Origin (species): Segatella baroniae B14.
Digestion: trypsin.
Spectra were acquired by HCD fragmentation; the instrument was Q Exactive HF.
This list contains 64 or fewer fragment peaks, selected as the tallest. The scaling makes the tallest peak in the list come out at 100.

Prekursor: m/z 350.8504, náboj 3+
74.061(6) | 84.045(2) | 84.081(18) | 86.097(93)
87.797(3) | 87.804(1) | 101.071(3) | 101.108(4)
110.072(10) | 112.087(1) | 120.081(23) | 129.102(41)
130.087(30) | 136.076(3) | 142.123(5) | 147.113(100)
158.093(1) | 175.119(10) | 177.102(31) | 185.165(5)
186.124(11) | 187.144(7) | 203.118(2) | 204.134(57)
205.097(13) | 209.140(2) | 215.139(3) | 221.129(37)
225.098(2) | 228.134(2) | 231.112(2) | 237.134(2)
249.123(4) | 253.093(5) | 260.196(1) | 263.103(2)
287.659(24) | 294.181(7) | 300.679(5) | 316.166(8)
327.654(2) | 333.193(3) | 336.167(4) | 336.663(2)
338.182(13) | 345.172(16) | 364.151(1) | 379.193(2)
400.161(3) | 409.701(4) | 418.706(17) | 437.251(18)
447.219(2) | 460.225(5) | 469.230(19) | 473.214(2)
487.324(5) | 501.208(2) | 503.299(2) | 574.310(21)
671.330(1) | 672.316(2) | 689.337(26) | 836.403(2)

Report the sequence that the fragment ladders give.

Precursor neutral mass is 1049.529 Da (m/z 350.8504, charge state 3+).

Take water plus a proton (19.018) as the start and read the y series from the C-terminus:
y1 175.119: +156.101 = R
y2 338.182: +163.063 = Y
y3 437.251: +99.069 = V
y4 574.310: +137.059 = H
y5 689.337: +115.027 = D
y6 836.403: +147.066 = F
Going from the last y ion to the whole peptide (MH+): 214.13 = a gap (could be L/I + T, in either order)

From these steps alone: <214.13>FDHVYR.

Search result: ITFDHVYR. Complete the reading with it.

IT weighs 214.132, for the gap of 214.13.
Its calculated mass is 1049.529 Da, and the precursor gives 1049.529.

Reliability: 0.99
Peaks accounted for: {"imm(L/I)": 86.097, "int. TF-CO": 221.129, "y5": 689.337, "y4++": 287.659, "imm(F)": 120.081, "y4": 574.310, "y7++": 469.230, "y3": 437.251, "y6++": 418.706, "y5++": 345.172, "y2": 338.182, "y1": 175.119, "imm(H)": 110.072, "a2": 187.144, "imm(T)": 74.061, "int. DH": 253.093, "y7-H2O++": 460.225, "int. TF": 249.123, "y6-H2O++": 409.701, "y5-H2O++": 336.167, "int. FDH": 400.161, "imm(Y)": 136.076, "b2": 215.139, "y6": 836.403, "int. HV": 237.134, "int. FD": 263.103, "int. TFDH": 501.208, "int. HV-CO": 209.140, "int. DH-CO": 225.098, "int. TF-H2O": 231.112, "y5-NH3": 672.316, "y5-NH3++": 336.663, "int. TFD": 364.151, "imm(R-NH3)": 112.087, "y5-H2O": 671.330, "y1-NH3": 158.093}